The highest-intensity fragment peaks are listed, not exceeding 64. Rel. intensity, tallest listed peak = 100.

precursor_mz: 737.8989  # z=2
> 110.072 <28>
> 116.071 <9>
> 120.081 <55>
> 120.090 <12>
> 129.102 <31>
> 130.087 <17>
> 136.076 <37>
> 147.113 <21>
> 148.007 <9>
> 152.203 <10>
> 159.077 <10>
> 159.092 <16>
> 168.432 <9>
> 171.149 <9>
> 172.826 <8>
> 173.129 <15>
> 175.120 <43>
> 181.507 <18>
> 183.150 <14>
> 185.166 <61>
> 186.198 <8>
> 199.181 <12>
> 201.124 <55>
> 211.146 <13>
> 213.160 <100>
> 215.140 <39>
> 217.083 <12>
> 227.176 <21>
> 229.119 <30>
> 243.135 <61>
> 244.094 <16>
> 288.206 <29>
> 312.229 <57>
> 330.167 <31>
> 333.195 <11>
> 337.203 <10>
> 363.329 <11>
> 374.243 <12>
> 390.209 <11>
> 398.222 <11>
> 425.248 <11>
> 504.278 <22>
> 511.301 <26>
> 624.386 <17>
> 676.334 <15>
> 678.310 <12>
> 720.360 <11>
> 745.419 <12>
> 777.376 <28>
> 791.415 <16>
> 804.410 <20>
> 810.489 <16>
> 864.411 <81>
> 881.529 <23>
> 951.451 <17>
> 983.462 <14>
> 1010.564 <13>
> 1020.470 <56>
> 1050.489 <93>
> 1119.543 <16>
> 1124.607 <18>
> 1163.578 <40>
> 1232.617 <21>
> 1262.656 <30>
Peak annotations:
175.120 y1
504.278 y4
676.334 y6
777.376 y7
864.411 y8
1050.489 y9
1163.578 y10
213.160 b2
312.229 b3
185.166 a2
330.167 int ETV
159.092 imm W
Plausible peptides:
1) LVVLWSTGDETVR: 99%
Mods: none; Calculated monoisotopic mass: 1473.7827 Da; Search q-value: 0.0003; Source protein: Nucleolar complex protein 2 (Noc2, Q9VIF0); Position in protein: 315-327; Organism: Drosophila melanogaster; Observed mass: 1473.783 Da; Residues the ladder does not order: L1-V2, G8-D9, E10-V12

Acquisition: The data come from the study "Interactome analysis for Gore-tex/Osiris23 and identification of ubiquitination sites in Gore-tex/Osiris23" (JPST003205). The sample was taken from Drosophila melanogaster. The sample: strain: Schneider 2 (S2) cells; material: cultured cells; medium: Sf-900II serum-free medium. Digested with trypsin.